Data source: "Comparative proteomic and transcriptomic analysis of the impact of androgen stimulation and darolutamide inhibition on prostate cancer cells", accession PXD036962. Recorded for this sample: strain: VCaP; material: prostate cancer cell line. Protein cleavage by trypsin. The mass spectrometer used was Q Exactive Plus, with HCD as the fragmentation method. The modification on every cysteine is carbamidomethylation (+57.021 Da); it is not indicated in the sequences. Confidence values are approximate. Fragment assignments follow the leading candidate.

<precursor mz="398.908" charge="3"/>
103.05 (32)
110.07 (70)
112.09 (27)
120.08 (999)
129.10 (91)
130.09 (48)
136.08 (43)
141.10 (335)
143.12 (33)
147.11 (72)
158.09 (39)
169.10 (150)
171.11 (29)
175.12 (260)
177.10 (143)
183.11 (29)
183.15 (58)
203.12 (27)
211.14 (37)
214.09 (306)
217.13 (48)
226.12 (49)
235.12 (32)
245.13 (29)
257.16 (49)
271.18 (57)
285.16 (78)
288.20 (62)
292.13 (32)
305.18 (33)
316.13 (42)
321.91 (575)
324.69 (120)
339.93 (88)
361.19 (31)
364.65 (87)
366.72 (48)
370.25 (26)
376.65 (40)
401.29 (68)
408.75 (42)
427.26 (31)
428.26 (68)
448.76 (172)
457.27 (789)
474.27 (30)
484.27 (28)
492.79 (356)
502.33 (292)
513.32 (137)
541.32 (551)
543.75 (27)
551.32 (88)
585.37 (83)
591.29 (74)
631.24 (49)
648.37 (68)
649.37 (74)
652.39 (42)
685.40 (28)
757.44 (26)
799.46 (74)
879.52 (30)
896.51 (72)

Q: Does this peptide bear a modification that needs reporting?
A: Modifications to report: none.

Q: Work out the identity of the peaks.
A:
- 120.08: Imm-F
- 457.27: y7++
- 541.32: y9++
- 492.79: y8++
- 141.10: int. PA-CO
- 175.12: y1+
- 448.76: y7-NH3++
- 169.10: int. PA
- 513.32: y4+
- 799.46: y6-NH3+
- 896.51: y7-NH3+
- 288.20: y2+
- 183.15: a2+
- 271.18: y2-NH3+
- 226.12: int. PQ
- 257.16: y4++
- 217.13: int. PF-CO
- 652.39: y5-NH3+
- 408.75: y6++
- 158.09: y1-NH3+
- 211.14: b2+
- 305.18: y7+++
- 245.13: int. PF
- 484.27: y8-NH3++
- 112.09: Imm-R-NH3

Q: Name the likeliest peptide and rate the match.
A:
#1 IPAPFRPQIR 0.99